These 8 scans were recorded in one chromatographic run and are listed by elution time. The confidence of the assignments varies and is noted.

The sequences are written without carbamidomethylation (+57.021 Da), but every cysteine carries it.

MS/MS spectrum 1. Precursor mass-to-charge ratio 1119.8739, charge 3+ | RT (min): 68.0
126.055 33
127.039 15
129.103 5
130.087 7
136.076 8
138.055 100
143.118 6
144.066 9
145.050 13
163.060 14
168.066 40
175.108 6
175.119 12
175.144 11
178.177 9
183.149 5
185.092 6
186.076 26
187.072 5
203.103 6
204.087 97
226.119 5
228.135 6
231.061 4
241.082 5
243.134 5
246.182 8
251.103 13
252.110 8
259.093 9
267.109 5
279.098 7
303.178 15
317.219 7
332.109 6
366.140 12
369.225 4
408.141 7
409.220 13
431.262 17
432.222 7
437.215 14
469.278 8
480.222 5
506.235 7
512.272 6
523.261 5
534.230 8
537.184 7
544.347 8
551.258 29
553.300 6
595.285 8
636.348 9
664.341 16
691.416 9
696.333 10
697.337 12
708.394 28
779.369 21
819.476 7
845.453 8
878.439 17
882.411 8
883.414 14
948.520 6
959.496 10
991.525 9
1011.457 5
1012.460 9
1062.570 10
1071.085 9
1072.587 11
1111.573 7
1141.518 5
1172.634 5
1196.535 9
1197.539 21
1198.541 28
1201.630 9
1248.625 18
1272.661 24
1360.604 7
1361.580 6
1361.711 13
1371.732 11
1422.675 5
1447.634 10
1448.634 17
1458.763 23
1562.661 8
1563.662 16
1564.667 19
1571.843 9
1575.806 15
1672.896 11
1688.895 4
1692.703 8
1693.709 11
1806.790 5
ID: GILNATISVAEINHPVTTYK with an N-glycan of about 1216 Da, composition not settled
Confidence in the match: fairly high
Other possibilities: none found
Matched peaks: {"y4": 512.272, "y6": 708.394, "y7": 845.453, "y8": 959.496, "y9": 1072.587, "y10": 1201.630, "y11": 1272.661, "y12": 1371.732, "y13": 1458.763, "y14": 1571.843, "y15": 1672.896, "b5": 469.278, "y1-H2O": 129.103, "y1-NH3": 130.087, "b6-NH3": 553.300, "a2": 143.118, "HexNAc fragment oxonium": 138.055, "HexNAc fragment oxonium": 144.066, "HexNAc-2H2O oxonium": 168.066, "HexNAc-H2O oxonium": 186.076, "HexNAc oxonium": 204.087, "HexHexNAc oxonium": 366.140, "Y0++": 1071.085, "Y1++": 1172.634, "immonium Y": 136.076}

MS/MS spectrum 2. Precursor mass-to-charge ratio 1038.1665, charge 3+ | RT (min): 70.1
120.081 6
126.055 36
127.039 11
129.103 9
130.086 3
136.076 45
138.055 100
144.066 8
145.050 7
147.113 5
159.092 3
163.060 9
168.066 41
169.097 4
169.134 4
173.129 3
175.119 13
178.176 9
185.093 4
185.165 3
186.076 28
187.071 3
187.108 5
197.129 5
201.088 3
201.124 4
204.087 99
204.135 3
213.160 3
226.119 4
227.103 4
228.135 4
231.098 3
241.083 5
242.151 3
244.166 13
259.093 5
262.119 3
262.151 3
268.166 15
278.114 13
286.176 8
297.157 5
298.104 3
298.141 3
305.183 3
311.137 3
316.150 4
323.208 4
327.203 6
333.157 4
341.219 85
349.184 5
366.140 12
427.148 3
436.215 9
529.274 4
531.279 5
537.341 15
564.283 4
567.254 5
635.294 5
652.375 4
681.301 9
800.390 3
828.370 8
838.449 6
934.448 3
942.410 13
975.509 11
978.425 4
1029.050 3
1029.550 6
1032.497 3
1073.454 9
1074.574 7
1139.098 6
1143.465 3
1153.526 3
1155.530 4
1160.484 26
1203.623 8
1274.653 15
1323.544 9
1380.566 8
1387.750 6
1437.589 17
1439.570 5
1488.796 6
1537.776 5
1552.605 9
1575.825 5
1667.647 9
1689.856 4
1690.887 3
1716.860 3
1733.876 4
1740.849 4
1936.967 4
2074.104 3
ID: VSVVNSTLAEVHWDPVPPK plus an N-glycan near 1038 Da; its composition is open
Confidence in the match: fairly high
Other possibilities: none found
Matched peaks: {"y1": 147.113, "y2": 244.166, "y3": 341.219, "y5": 537.341, "y6": 652.375, "y7": 838.449, "y8": 975.509, "y9": 1074.574, "y10": 1203.623, "y11": 1274.653, "y12": 1387.750, "y13": 1488.796, "y14": 1575.825, "y15": 1689.856, "b2": 187.108, "b3": 286.176, "b14": 1537.776, "b16": 1733.876, "y1-H2O": 129.103, "y1-NH3": 130.086, "y3-H2O": 323.208, "y9-NH3++": 529.274, "b2-H2O": 169.097, "b3-H2O": 268.166, "b16-NH3": 1716.860, "HexNAc fragment oxonium": 138.055, "HexNAc fragment oxonium": 144.066, "HexNAc-2H2O oxonium": 168.066, "HexNAc-H2O oxonium": 186.076, "HexNAc oxonium": 204.087, "HexHexNAc oxonium": 366.140, "Y1++": 1139.098, "Y0": 2074.104, "int. PV-CO": 169.134, "int. PV": 197.129, "int. AE": 201.088, "immonium W": 159.092}

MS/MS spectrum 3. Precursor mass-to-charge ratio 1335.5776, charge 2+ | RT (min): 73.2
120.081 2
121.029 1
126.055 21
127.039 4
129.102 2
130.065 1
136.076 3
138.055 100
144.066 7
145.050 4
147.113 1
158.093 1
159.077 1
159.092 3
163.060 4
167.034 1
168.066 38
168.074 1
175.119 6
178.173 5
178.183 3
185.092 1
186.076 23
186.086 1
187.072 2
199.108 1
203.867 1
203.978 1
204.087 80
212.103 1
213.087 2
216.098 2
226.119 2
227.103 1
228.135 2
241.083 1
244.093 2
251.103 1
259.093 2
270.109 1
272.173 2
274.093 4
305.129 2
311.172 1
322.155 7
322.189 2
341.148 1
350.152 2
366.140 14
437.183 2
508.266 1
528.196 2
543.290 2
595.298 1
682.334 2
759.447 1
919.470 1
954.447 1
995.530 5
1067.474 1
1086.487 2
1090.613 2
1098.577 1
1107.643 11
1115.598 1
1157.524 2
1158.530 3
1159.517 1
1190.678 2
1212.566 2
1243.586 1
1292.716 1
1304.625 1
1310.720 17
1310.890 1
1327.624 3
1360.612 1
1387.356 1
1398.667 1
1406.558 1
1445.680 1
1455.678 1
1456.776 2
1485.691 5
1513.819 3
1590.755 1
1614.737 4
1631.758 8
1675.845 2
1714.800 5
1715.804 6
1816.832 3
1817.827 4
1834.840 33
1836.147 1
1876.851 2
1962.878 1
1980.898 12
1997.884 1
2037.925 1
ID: WYSAGLASNSSWFR, glycosylated (about 1038 Da of glycan, composition uncertain)
Confidence in the match: fairly high
Other possibilities: none found
Matched peaks: {"y1": 175.119, "y2": 322.189, "y3": 508.266, "y4": 595.298, "y5": 682.334, "y8": 954.447, "y13": 1445.680, "b2": 350.152, "b3": 437.183, "y1-NH3": 158.093, "a2": 322.155, "HexNAc fragment oxonium": 138.055, "HexNAc fragment oxonium": 144.066, "HexNAc-2H2O oxonium": 168.066, "HexNAc-H2O oxonium": 186.076, "HexNAc oxonium": 204.087, "HexHexNAc oxonium": 366.140, "Hex2HexNAc oxonium": 528.196, "Y0": 1631.758, "Y1": 1834.840, "Y1+Fuc": 1980.898, "Y2": 2037.925, "int. SA": 159.077, "int. SAG": 216.098, "int. YS": 251.103, "immonium F": 120.081, "immonium Y": 136.076, "immonium W": 159.092}

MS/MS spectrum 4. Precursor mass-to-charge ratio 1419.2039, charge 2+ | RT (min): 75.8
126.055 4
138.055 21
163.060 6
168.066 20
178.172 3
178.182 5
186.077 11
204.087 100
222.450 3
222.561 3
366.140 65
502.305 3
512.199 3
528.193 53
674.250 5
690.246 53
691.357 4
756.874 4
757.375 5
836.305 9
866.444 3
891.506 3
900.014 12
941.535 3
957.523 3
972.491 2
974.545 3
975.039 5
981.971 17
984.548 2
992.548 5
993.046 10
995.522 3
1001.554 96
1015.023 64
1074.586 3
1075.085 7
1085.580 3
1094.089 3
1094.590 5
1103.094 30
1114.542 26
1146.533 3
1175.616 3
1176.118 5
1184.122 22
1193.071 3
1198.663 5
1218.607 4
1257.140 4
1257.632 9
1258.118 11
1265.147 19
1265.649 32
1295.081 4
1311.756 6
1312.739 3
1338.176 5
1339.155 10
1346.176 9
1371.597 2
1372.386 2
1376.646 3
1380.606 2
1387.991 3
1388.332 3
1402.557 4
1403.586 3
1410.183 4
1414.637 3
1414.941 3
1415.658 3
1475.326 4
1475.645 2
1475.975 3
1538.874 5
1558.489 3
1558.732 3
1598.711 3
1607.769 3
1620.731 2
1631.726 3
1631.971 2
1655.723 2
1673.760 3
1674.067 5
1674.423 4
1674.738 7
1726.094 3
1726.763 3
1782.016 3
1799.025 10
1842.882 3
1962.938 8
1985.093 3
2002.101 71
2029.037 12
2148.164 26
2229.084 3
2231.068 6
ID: FAVLANNNLQILNIN(+1038.38)K
Confidence in the match: fairly high
Other possibilities: none found
PTMs: an N-glycan of composition HexNAc2Hex3Fuc1 on N15
Chemical formula: C121H201N25O52
Share of listed intensity explained: 59%
Bond coverage: 6 of 15
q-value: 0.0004
Matched peaks: {"b5": 502.305, "b9": 957.523, "b10": 1085.580, "b11": 1198.663, "b12": 1311.756, "b14": 1538.874, "HexNAc fragment oxonium": 138.055, "HexNAc-2H2O oxonium": 168.066, "HexNAc-H2O oxonium": 186.077, "HexNAc oxonium": 204.087, "HexHexNAc oxonium": 366.140, "HexHexNAcFuc oxonium": 512.199, "Hex2HexNAc oxonium": 528.193, "Y0++": 900.014, "Y1++": 1001.554, "Y1+Fuc++": 1074.586, "Y2++": 1103.094, "Y2+Fuc++": 1176.118, "Y3++": 1184.122, "Y4++": 1265.147, "Y5++": 1346.176, "Y0": 1799.025, "Y1": 2002.101, "Y1+Fuc": 2148.164, "Y1+Fuc++ iso1": 1075.085, "Y4++ iso1": 1265.649}

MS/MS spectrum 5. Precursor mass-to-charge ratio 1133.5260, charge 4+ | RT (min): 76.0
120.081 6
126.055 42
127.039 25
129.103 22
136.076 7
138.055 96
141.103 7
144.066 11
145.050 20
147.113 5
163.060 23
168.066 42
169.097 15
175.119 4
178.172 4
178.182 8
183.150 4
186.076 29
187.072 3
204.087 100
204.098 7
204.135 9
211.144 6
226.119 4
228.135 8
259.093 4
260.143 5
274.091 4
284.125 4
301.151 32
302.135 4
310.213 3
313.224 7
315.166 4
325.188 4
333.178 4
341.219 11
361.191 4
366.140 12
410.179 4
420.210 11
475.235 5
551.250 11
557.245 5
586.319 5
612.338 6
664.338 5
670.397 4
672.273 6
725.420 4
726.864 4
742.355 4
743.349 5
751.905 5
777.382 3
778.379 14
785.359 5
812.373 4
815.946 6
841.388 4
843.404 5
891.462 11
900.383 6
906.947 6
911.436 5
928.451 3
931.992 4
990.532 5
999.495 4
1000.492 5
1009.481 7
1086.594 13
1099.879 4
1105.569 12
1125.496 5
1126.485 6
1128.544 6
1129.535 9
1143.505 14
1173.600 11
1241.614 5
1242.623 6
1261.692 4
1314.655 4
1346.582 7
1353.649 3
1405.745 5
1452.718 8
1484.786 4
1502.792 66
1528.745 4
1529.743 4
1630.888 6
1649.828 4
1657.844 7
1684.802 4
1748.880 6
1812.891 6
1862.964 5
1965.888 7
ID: not identified

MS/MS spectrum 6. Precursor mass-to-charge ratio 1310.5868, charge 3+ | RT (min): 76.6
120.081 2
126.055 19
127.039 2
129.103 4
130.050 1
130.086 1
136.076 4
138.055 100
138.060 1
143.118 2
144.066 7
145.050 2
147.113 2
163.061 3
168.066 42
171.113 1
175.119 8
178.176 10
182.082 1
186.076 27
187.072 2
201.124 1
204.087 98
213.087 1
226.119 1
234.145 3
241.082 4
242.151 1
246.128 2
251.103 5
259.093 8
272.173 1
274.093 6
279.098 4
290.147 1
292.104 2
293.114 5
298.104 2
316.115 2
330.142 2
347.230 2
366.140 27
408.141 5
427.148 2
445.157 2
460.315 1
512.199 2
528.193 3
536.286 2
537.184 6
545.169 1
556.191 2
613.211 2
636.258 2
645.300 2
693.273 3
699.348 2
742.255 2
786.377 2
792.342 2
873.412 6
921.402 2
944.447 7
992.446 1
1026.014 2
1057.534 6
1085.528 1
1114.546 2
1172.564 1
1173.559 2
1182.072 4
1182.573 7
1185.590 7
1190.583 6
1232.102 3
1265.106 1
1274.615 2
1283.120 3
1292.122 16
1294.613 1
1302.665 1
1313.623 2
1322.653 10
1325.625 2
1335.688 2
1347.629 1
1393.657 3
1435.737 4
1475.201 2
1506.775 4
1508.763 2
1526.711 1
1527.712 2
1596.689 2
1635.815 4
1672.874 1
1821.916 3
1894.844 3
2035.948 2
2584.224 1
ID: SGNATQSVEALHQLASSYFVDR plus an N-glycan near 1550 Da; its composition is open
Confidence in the match: fairly high
Other possibilities: none found
Matched peaks: {"y1": 175.119, "y2": 290.147, "y4": 536.286, "y5": 699.348, "y6": 786.377, "y7": 873.412, "y8": 944.447, "y9": 1057.534, "y10": 1185.590, "y11": 1322.653, "y12": 1435.737, "y13": 1506.775, "y14": 1635.815, "y16": 1821.916, "y18++": 1026.014, "b4": 330.142, "HexNAc fragment oxonium": 138.055, "HexNAc fragment oxonium": 144.066, "HexNAc-2H2O oxonium": 168.066, "HexNAc-H2O oxonium": 186.076, "HexNAc oxonium": 204.087, "HexHexNAc oxonium": 366.140, "HexHexNAcFuc oxonium": 512.199, "Hex2HexNAc oxonium": 528.193, "Y0++": 1190.583, "Y1++": 1292.122, "Y2++": 1393.657, "int. QL": 242.151, "int. SY": 251.103, "immonium F": 120.081, "immonium Y": 136.076}

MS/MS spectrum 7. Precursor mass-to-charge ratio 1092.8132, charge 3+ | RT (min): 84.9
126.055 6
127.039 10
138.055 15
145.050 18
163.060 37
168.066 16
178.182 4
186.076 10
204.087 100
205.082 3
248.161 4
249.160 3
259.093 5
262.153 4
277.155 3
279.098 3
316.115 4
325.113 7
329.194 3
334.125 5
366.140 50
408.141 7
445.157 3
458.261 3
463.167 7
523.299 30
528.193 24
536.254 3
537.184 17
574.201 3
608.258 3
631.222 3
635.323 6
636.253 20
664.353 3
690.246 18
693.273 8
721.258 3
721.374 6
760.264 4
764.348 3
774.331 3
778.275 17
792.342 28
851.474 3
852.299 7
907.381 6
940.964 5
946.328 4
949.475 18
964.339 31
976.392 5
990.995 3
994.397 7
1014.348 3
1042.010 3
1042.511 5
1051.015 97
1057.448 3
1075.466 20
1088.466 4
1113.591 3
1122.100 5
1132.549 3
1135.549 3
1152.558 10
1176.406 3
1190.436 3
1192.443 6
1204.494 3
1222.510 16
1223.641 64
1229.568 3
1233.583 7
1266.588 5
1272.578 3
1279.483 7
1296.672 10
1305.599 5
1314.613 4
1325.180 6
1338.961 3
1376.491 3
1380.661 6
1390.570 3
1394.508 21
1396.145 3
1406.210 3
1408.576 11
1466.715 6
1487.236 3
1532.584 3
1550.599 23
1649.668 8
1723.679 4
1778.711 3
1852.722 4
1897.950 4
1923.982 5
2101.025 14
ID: IYAGMVSLMDEAVGN(+1378.48)VTK
Confidence in the match: fairly high
Other possibilities: none found
PTMs: an N-glycan of composition HexNAc2Hex6 on N15
Chemical formula: C134H222N22O67S2
Share of listed intensity explained: 38%
Bond coverage: 5 of 17
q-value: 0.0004
Matched peaks: {"y2": 248.161, "b2": 277.155, "b5": 536.254, "b6": 635.323, "b13": 1380.661, "a2": 249.160, "HexNAc fragment oxonium": 138.055, "HexNAc-2H2O oxonium": 168.066, "HexNAc-H2O oxonium": 186.076, "HexNAc oxonium": 204.087, "HexHexNAc oxonium": 366.140, "Hex2HexNAc oxonium": 528.193, "Y0++": 949.475, "Y1++": 1051.015, "Y2++": 1152.558, "Y3++": 1233.583, "Y4++": 1314.613, "Y0": 1897.950, "Y1": 2101.025, "int. DEA": 316.115}

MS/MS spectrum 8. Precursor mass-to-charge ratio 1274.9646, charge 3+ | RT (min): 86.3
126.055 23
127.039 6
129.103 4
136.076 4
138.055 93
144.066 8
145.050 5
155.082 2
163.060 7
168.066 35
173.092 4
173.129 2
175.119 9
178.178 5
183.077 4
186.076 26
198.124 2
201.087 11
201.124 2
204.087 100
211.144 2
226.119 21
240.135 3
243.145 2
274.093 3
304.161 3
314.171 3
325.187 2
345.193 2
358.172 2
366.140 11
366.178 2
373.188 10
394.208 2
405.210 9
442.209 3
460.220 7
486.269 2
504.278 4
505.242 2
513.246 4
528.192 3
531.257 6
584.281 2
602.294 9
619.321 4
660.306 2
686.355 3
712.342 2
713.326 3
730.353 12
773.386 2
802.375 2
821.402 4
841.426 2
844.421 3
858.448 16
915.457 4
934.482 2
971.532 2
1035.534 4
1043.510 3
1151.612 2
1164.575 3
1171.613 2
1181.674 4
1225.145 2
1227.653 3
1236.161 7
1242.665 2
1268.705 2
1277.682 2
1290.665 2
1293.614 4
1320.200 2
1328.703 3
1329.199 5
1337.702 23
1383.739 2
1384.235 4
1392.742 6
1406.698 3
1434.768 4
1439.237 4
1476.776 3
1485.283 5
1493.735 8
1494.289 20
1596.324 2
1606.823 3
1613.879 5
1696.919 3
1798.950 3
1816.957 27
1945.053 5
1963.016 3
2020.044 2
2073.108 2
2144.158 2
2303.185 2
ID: EAIPQFSAAQKPLLSLEETLNVTER, glycosylated (about 1038 Da of glycan, composition uncertain)
Confidence in the match: fairly high
Other possibilities: none found
Matched peaks: {"y1": 175.119, "y2": 304.161, "y3": 405.210, "y4": 504.278, "y11": 1290.665, "y14": 1613.879, "y22++": 1236.161, "b2": 201.087, "b3": 314.171, "b6": 686.355, "b7": 773.386, "b8": 844.421, "b9": 915.457, "b10": 1043.510, "b11": 1171.613, "y4-H2O": 486.269, "y22-NH3++": 1227.653, "b2-H2O": 183.077, "a2": 173.092, "HexNAc fragment oxonium": 138.055, "HexNAc fragment oxonium": 144.066, "HexNAc-2H2O oxonium": 168.066, "HexNAc-H2O oxonium": 186.076, "HexNAc oxonium": 204.087, "HexHexNAc oxonium": 366.140, "Hex2HexNAc oxonium": 528.192, "Y0++": 1392.742, "Y1++": 1494.289, "int. LS-CO": 173.129, "int. PQ-CO": 198.124, "int. LS": 201.124, "int. IP": 211.144, "int. PQ": 226.119, "int. SAAQ": 358.172, "int. PQF": 373.188, "int. PQFS": 460.220, "int. PQFSA": 531.257, "int. PQFSAA": 602.294}

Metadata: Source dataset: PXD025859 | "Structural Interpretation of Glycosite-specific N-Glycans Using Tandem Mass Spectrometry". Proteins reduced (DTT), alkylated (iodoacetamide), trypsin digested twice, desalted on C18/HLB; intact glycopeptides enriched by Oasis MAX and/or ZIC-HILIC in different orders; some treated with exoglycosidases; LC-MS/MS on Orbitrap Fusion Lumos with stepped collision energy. The sample: organism: Mus musculus; material: brain; treatment: hexosaminidase. Digestion: trypsin. MS/MS on Orbitrap Fusion Lumos, fragmentation by HCD.